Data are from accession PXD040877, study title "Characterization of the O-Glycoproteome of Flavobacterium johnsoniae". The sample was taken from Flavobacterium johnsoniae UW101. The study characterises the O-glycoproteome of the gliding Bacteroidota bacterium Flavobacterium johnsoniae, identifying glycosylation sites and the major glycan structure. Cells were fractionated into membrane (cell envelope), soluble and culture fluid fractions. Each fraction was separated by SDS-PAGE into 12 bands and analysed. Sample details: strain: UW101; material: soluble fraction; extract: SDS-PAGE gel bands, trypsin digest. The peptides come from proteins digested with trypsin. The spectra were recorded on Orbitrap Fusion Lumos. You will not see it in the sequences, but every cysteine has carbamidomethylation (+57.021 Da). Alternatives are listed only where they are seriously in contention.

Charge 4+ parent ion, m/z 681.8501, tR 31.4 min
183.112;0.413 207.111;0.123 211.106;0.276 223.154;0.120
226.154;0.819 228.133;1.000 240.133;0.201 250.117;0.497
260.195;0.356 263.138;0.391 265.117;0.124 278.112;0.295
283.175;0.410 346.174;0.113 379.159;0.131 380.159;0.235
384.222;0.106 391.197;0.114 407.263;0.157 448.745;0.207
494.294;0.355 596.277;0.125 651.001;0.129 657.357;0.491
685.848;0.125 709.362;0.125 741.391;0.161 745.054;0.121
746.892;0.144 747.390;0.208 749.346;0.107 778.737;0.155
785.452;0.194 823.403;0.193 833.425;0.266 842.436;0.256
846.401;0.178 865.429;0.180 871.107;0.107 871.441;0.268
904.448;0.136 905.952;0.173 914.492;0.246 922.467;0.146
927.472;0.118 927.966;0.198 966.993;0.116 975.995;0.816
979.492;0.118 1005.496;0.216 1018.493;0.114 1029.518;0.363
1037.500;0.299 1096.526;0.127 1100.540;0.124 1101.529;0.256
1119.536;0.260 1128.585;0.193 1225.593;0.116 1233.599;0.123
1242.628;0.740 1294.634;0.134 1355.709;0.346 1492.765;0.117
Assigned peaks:
b2-NH3	211.106
int. PK	226.154
b2	228.133
int. NY-CO	250.117
y2	260.195
int. YT	265.117
int. NY	278.112
int. GPK	283.175
int. NYT	379.159
y6-H2O++	384.222
b3	391.197
y3	407.263
y7-H2O++	448.745
y4	494.294
int. PPYTH	596.277
y16+++	651.001
y5	657.357
int. PPYTHL	709.362
y19+++	745.054
y12++	746.892
y12++ isotope	747.390
y20+++	778.737
y6	785.452
y22+++	871.107
y22+++ isotope	871.441
b16++	905.952
y7	914.492
y15++	927.472
y15++ isotope	927.966
y16-H2O++	966.993
y16++	975.995
y8	1029.518
y9	1128.585
y10-NH3	1225.593
y10	1242.628
y11	1355.709
y12	1492.765
Shortlist:
  INYTGPKPPYTHLNVDEKYSFIK - near certain
Chemical formula: C128H190N30O36
Calculated monoisotopic mass: 2723.3959 Da
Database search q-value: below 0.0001
Organism: Flavobacterium johnsoniae
Order taken from the database: G5-K7, P9-T11, I22-K23